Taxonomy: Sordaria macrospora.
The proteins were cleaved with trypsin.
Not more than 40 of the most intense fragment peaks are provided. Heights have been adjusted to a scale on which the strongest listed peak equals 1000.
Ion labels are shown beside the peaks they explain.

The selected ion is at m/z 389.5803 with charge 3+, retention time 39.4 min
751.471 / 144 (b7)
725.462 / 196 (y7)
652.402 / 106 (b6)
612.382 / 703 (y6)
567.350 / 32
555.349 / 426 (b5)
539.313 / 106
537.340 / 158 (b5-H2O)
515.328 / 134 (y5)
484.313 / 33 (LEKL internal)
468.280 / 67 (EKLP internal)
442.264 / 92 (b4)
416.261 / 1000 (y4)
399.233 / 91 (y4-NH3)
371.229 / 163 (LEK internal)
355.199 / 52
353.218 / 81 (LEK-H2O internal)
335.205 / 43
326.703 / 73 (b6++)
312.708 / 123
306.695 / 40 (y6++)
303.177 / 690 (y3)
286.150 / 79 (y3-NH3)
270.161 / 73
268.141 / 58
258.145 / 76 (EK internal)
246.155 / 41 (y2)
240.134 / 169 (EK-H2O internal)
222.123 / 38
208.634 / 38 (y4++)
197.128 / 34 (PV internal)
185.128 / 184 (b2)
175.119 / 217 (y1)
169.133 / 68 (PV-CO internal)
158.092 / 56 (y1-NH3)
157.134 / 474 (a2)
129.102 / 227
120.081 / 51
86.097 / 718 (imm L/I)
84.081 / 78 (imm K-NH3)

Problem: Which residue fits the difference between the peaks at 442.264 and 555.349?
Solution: Here the gap is 113.085, a match for leucine or isoleucine (L/I) with its residue mass of 113.084.

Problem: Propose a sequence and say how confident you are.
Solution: ALEKLPVLGAR, firm

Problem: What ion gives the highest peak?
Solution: The peak at m/z 416.261 is the ion y4, which here means the last 4 residues (LGAR), charge 1+.

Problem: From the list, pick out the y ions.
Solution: y1, y2, y3, y4, y5, y6 and y7.

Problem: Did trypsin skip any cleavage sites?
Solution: The number of missed sites is 1: after K4.

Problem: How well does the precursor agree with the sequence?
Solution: The computed m/z is 389.5800; the error is therefore +0.7 ppm.